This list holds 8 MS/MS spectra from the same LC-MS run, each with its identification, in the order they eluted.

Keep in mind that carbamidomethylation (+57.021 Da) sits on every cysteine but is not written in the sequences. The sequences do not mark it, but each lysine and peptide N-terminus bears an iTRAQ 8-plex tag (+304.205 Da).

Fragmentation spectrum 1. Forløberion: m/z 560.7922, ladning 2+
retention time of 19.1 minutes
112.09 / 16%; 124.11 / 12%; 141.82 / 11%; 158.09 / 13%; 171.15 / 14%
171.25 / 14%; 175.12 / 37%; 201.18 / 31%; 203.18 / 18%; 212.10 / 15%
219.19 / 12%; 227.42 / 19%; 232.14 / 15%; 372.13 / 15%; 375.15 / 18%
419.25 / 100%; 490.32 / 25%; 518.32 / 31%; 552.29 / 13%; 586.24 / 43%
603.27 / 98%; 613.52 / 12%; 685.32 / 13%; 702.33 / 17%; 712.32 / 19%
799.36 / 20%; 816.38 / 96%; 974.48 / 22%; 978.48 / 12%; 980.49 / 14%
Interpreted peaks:
* 112.09 = Imm-R-NH3
* 158.09 = y1-NH3
* 175.12 = y1
* 212.10 = internal PN
* 232.14 = y2
* 372.13 = internal PNC
* 375.15 = y3-NH3
* 419.25 = b1
* 490.32 = a2
* 518.32 = b2
* 552.29 = precursor-NH3++
* 586.24 = y5-NH3
* 603.27 = y5
* 685.32 = y6-NH3
* 702.33 = y6
Possible sequences:
1. NVPNCGR (0.85)
Modifications: only the fixed ones
Chemical formula: C38[13C]7H77N16[15N]O14S
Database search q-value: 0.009
Stretches of unproven order: P3-C5

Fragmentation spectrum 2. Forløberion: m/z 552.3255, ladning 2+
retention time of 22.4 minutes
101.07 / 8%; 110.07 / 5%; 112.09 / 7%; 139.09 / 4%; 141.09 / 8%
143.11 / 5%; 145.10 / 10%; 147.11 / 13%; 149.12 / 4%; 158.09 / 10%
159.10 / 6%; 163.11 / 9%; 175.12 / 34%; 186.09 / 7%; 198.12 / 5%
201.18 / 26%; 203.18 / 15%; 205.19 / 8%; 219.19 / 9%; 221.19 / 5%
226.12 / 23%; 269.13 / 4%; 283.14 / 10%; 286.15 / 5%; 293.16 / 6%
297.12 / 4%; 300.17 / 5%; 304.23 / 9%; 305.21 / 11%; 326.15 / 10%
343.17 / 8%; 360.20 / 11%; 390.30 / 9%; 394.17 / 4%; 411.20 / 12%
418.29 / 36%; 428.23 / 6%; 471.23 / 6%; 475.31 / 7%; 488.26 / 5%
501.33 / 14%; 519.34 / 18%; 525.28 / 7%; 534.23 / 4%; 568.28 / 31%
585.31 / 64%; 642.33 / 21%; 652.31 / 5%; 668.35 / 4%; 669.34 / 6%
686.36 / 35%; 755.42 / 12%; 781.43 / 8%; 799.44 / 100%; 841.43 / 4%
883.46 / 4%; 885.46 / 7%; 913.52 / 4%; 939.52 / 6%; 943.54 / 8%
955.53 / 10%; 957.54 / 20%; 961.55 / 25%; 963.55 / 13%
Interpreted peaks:
* 101.07 = Imm-Q
* 112.09 = Imm-R-NH3
* 158.09 = y1-NH3
* 175.12 = y1
* 283.14 = internal PQG
* 286.15 = y2-NH3
* 293.16 = y5++
* 343.17 = y3-NH3
* 360.20 = y3
* 390.30 = a1
* 411.20 = internal PQGQ
* 418.29 = b1
* 471.23 = y4-NH3
* 488.26 = y4
* 501.33 = b2-H2O
* 519.34 = b2
* 568.28 = y5-NH3
* 585.31 = y5
* 668.35 = y6-H2O
* 669.34 = y6-NH3
* 686.36 = y6
Possible sequences:
1. LTPQGQR (0.99)
Modifications: only the fixed ones
Chemical formula: C40[13C]7H82N15[15N]O14
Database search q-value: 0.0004
Protein: Small ribosomal subunit protein eS19 (A0A8C2SJV7)
Stretches of unproven order: G5-Q6

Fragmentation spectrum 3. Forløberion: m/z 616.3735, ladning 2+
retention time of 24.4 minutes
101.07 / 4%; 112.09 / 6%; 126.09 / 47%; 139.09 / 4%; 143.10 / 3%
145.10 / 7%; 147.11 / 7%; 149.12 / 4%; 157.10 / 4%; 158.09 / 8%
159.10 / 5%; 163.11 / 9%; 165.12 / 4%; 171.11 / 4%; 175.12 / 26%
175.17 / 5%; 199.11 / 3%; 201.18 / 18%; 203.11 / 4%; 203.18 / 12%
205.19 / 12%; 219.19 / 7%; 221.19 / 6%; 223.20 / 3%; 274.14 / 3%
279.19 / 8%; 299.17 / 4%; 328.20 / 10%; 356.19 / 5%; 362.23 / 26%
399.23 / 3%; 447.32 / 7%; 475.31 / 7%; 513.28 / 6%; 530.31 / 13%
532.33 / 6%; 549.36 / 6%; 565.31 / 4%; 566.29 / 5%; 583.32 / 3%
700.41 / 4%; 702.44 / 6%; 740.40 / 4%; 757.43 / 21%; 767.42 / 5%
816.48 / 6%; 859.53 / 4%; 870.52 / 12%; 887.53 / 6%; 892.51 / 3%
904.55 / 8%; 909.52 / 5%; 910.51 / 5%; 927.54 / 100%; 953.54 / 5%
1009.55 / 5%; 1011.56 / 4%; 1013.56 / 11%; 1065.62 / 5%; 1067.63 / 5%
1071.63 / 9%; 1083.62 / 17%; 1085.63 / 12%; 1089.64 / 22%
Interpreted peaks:
* 112.09 = Imm-R-NH3
* 158.09 = y1-NH3
* 175.12 = y1
* 328.20 = y3-NH3
* 362.23 = b1
* 399.23 = y4-NH3
* 447.32 = a2
* 475.31 = b2
* 513.28 = y6-NH3
* 530.31 = y6
* 702.44 = b4
* 740.40 = y8-NH3
* 757.43 = y8
* 816.48 = b6
* 859.53 = a7
* 870.52 = y9
* 887.53 = b7
Possible sequences:
1. GLRAGGALGR (0.90)
Modifications: only the fixed ones
Chemical formula: C45[13C]7H94N19[15N]O14
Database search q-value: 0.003
Stretches of unproven order: R3-A4, L8-G9

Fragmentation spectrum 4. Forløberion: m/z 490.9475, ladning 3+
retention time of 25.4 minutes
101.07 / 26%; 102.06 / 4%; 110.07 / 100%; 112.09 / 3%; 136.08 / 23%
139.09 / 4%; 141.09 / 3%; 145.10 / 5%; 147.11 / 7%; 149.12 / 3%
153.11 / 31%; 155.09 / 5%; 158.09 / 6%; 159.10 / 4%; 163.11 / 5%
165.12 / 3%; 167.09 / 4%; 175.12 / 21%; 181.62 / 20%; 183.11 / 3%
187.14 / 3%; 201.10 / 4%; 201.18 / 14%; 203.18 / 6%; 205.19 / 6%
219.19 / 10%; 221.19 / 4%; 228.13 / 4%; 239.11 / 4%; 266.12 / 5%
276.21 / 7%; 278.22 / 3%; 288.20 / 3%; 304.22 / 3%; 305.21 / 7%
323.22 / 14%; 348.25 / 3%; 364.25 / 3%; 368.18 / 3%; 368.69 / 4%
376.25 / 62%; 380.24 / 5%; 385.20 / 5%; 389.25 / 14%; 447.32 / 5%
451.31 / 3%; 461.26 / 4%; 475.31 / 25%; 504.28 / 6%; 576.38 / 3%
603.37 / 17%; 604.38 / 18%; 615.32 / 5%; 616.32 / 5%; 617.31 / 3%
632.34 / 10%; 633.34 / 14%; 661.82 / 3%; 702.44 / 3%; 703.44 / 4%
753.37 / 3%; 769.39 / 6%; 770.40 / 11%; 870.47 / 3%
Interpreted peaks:
* 101.07 = Imm-Q
* 110.07 = Imm-H
* 112.09 = Imm-R-NH3
* 158.09 = y1-NH3
* 175.12 = y1
* 228.13 = internal VQ
* 266.12 = internal HQ
* 288.20 = y2
* 348.25 = a1
* 376.25 = b1
* 385.20 = y6++
* 389.25 = y3
* 447.32 = a2
* 475.31 = b2
* 504.28 = y4
* 603.37 = b3
* 632.34 = y5
* 702.44 = b4
* 769.39 = y6
Possible sequences:
1. AVQVHQDTLR (0.99)
Modifications: only the fixed ones
Chemical formula: C56[13C]7H107N20[15N]O19
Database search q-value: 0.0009
Stretches of unproven order: none

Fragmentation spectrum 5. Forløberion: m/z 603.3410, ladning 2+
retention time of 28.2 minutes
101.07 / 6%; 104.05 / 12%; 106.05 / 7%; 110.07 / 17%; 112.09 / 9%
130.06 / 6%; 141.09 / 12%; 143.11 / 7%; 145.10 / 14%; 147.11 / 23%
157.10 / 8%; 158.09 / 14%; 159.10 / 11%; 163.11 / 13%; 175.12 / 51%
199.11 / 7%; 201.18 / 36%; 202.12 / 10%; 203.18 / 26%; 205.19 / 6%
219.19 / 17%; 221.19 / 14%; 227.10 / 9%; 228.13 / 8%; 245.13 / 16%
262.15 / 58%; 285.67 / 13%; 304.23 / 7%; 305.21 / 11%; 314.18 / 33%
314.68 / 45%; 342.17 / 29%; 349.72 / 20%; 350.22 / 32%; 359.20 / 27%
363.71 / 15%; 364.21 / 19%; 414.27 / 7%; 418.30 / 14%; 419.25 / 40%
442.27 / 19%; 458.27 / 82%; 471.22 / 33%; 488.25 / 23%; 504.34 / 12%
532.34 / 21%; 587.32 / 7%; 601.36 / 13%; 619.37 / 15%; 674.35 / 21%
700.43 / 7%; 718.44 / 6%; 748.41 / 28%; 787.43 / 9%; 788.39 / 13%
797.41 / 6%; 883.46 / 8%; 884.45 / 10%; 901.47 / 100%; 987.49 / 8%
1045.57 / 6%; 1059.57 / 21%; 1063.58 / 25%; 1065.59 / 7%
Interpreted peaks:
* 112.09 = Imm-R-NH3
* 158.09 = y1-NH3
* 175.12 = y1
* 245.13 = y2-NH3
* 262.15 = y2
* 419.25 = b1
* 471.22 = y4-NH3
* 488.25 = y4
* 504.34 = a2
* 532.34 = b2
* 587.32 = y5
* 601.36 = b3-H2O
* 619.37 = b3
* 674.35 = y6
* 700.43 = b4-H2O
* 718.44 = b4
* 787.43 = y7
Possible sequences:
1. NISVPESR (0.99)
Modifications: only the fixed ones
Chemical formula: C44[13C]7H88N15[15N]O17
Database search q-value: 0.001
Protein: Large ribosomal subunit protein mL44 (MRPL44, A0A452EKX6)
Stretches of unproven order: P5-E6

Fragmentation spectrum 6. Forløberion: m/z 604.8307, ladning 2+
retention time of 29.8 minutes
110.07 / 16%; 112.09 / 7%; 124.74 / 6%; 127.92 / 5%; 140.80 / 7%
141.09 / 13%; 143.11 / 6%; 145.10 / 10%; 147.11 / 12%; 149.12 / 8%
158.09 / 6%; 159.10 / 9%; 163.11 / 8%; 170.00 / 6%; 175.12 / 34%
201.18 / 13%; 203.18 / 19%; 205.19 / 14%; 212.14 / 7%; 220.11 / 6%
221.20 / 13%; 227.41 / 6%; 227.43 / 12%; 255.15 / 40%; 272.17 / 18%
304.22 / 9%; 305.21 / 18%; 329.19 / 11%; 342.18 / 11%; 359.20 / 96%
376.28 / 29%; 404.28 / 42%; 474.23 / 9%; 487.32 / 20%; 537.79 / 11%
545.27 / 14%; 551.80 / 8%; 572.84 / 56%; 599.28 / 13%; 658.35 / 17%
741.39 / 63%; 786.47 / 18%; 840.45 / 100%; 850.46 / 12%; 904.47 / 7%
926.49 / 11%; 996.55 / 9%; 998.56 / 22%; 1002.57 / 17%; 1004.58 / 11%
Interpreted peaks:
* 112.09 = Imm-R-NH3
* 158.09 = y1-NH3
* 175.12 = y1
* 255.15 = y2-NH3
* 272.17 = y2
* 342.18 = y3-NH3
* 359.20 = y3
* 376.28 = a1
* 404.28 = b1
* 474.23 = y4
* 487.32 = b2-CH4SO
* 545.27 = y5
* 572.84 = precursor-CH4SO++
* 658.35 = y6
* 741.39 = y7-CH4SO
* 786.47 = b5-CH4SO
* 850.46 = b5
Possible sequences:
1. VM(+15.99)LADSPR (0.99)
Modifications: oxidation on M2
Chemical formula: C44[13C]7H89N14[15N]O16S
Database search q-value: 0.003
Stretches of unproven order: none

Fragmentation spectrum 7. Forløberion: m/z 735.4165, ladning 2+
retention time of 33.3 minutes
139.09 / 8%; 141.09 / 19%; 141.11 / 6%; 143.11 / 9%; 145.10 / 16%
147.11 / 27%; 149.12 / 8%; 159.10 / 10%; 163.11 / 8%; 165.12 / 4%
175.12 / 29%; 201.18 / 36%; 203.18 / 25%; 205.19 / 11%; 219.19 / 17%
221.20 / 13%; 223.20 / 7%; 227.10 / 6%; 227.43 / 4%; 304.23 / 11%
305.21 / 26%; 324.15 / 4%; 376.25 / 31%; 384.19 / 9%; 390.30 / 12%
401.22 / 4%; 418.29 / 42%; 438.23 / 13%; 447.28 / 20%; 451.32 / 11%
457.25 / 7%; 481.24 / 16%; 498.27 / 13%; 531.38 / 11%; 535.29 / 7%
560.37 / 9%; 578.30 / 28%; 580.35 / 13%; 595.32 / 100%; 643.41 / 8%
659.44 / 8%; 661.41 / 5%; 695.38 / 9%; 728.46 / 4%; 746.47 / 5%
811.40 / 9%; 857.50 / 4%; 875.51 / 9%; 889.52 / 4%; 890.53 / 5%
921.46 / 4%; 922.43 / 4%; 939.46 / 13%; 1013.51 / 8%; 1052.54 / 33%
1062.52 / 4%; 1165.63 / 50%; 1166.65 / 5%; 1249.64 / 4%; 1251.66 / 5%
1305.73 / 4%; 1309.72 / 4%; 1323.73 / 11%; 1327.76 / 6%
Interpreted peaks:
* 175.12 = y1
* 227.10 = internal EP
* 384.19 = y3-NH3
* 390.30 = a1
* 401.22 = y3
* 418.29 = b1
* 481.24 = y4-NH3
* 498.27 = y4
* 531.38 = b2
* 578.30 = y5-NH3
* 595.32 = y5
* 659.44 = b3
* 728.46 = b4-H2O
* 746.47 = b4
* 811.40 = y7
* 857.50 = b5-H2O
* 875.51 = b5
* 921.46 = y8-H2O
* 922.43 = y8-NH3
* 939.46 = y8
* 1052.54 = y9
Possible sequences:
1. ILQSEPPPER (0.99)
Modifications: only the fixed ones
Chemical formula: C58[13C]7H108N17[15N]O20
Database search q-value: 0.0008
Stretches of unproven order: P8-E9

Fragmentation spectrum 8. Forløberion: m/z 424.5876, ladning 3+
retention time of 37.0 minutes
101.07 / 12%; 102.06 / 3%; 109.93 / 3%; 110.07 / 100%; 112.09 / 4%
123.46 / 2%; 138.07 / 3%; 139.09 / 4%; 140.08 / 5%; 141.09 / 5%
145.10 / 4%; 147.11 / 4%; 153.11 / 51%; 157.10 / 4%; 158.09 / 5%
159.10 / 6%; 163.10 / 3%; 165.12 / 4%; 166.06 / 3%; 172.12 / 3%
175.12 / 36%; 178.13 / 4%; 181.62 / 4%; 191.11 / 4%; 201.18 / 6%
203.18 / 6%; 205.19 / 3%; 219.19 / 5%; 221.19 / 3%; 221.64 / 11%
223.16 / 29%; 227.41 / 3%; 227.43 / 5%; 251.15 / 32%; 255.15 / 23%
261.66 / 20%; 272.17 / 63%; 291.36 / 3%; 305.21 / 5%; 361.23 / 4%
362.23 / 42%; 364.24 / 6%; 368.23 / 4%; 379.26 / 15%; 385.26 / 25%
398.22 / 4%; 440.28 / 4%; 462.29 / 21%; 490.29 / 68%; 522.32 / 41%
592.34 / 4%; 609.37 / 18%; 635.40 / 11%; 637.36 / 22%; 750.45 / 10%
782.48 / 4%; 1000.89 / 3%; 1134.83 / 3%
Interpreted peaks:
* 101.07 = Imm-Q
* 110.07 = Imm-H
* 112.09 = Imm-R-NH3
* 158.09 = y1-NH3
* 175.12 = y1
* 223.16 = internal LH-CO
* 251.15 = internal LH
* 255.15 = y2-NH3
* 261.66 = y4++
* 272.17 = y2
* 364.24 = internal LHI
* 368.23 = y3-NH3
* 385.26 = y3
* 398.22 = internal FLH
* 462.29 = a2
* 490.29 = b2
* 522.32 = y4
* 609.37 = a3
* 635.40 = y5
* 637.36 = b3
* 750.45 = b4
Possible sequences:
1. GQFLHIPR (0.99)
Modifications: only the fixed ones
Chemical formula: C52[13C]7H94N17[15N]O13
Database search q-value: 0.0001
Stretches of unproven order: G1-Q2

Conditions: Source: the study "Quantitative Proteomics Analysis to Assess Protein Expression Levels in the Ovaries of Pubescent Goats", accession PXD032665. Material from Capra hircus was analysed. Ovarian proteins extracted, trypsin digested, iTRAQ labelled and pooled; Easy-nLC 1200 C18 nano-LC (60 min gradient) coupled to Orbitrap Exploris 480, nano-ESI positive, data-dependent acquisition with HCD. Recorded for this sample: strain: Anhui white goat; material: ovary; itraq mix: prepubertal and pubertal ovaries. The protease used was trypsin.